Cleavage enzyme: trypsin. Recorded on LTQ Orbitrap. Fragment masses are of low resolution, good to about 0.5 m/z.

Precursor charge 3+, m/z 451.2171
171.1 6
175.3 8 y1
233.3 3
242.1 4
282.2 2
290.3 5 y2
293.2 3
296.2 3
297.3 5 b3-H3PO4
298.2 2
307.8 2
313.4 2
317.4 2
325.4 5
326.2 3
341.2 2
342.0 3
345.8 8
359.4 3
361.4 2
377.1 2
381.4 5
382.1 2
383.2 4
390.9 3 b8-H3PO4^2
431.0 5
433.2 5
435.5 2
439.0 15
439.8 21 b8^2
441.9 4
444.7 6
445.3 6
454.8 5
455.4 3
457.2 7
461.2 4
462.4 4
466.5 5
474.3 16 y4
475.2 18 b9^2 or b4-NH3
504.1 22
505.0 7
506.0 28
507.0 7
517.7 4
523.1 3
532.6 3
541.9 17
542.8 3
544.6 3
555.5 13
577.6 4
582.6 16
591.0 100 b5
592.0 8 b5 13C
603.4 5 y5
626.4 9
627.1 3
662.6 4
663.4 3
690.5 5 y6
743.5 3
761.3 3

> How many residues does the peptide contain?
The peptide has 12 residues.

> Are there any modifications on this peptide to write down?
Yes, this peptide has phosphorylation on S3.

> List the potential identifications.
ARS[Phospho]PVASEALDR
P(correct): 0.99

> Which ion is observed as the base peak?
The peak at m/z 591.0 belongs to b5, i.e. the first 5 residues (ARSPV), charge 1+.